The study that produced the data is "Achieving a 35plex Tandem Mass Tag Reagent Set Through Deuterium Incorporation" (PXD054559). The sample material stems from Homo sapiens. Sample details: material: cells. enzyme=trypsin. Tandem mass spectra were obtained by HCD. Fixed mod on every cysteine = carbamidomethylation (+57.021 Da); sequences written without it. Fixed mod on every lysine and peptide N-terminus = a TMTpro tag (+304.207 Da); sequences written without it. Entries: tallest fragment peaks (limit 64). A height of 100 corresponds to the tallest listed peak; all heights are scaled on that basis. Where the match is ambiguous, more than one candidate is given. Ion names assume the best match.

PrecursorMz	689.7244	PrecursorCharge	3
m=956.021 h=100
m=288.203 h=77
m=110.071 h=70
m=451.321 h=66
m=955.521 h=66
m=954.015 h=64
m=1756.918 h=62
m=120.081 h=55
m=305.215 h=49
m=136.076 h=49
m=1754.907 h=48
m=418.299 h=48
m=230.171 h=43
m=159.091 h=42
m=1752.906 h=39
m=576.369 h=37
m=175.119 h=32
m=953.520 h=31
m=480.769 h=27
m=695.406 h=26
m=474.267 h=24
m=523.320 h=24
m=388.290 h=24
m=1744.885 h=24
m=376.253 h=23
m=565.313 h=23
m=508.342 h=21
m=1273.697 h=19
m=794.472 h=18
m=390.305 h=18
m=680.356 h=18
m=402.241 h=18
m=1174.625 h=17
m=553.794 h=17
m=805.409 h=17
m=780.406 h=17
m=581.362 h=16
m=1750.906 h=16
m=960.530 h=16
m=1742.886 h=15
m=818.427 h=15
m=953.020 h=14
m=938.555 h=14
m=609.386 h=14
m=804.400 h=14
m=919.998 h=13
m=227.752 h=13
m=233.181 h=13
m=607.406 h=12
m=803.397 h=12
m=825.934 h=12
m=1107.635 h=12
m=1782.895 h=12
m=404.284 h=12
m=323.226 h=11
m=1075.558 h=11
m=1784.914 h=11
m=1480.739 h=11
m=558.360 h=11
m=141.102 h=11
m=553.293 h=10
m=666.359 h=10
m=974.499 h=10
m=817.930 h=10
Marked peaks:
m/z 136.08: immonium Y
m/z 305.22: whole tag
m/z 390.31: a(1)
m/z 418.30: b(1)
m/z 451.32: y(1)
m/z 480.77: y(6)²⁺
m/z 508.34: y(2)
m/z 581.36: b(2)
m/z 609.39: y(3)
m/z 695.41: b(3)
m/z 794.47: b(4)
m/z 960.53: y(6)
m/z 1075.56: y(7)
m/z 1107.64: b(7)
m/z 1174.63: y(8)
m/z 1273.70: y(9)
Leading candidate: LYNVVVDTEVTGK with a sodium ion in place of a proton (+21.982 Da) (unlocalised) (strong, 90%)
Organism: Homo sapiens